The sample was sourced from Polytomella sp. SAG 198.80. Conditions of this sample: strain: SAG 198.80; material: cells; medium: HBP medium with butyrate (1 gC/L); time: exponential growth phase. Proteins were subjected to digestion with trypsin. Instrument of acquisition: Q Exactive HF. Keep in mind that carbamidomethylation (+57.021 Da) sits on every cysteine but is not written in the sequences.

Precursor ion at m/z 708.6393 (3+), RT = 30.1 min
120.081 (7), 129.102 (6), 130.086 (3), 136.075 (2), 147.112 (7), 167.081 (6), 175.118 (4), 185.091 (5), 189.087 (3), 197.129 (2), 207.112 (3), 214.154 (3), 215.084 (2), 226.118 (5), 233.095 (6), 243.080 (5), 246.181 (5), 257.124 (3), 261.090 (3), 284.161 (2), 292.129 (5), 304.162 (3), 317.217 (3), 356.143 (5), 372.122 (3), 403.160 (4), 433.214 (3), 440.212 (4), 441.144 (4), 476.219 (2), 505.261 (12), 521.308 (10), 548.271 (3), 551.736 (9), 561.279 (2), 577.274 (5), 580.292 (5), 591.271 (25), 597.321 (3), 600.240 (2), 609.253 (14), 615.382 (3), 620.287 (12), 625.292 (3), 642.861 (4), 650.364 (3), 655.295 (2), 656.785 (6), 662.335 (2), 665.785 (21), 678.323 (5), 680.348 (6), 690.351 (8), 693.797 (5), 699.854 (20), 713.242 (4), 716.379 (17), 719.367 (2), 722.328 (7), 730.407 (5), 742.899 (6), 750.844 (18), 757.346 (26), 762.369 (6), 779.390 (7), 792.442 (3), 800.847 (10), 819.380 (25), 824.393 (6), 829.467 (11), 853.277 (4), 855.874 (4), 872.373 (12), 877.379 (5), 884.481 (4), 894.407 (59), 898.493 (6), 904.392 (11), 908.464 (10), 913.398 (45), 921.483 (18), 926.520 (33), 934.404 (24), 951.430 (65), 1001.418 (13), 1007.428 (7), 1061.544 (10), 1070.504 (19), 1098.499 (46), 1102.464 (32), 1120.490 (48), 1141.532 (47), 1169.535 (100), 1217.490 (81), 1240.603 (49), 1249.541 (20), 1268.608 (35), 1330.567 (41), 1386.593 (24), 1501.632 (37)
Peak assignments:
120.081	immonium F
129.102	y1-H2O
130.086	y1-NH3
147.112	y1
233.095	a2
243.080	b2-H2O
261.090	b2
292.129	int SFG
372.122	b3-H2O
505.261	y5
551.736	y10^2
600.240	y11-H2O^2
609.253	y11^2
620.287	y6
656.785	y12-H2O^2
665.785	y12^2
722.328	y13^2
750.844	y14^2
757.346	y7
872.373	y8
1001.418	y9
1102.464	y10
1217.490	y11
1330.567	y12
Sequences that fit:
  EMESFGLLDTEDHDGTAEK (firm, 99%)
Mods: none
Chemical formula: C88H134N22O37S
Mass error: -1.9 ppm
Share of listed intensity explained: 26%
From protein: Transmembrane protein 45B (PPAR00522_LOCUS6261, A0A7S0UV12)
Position in protein: 298-316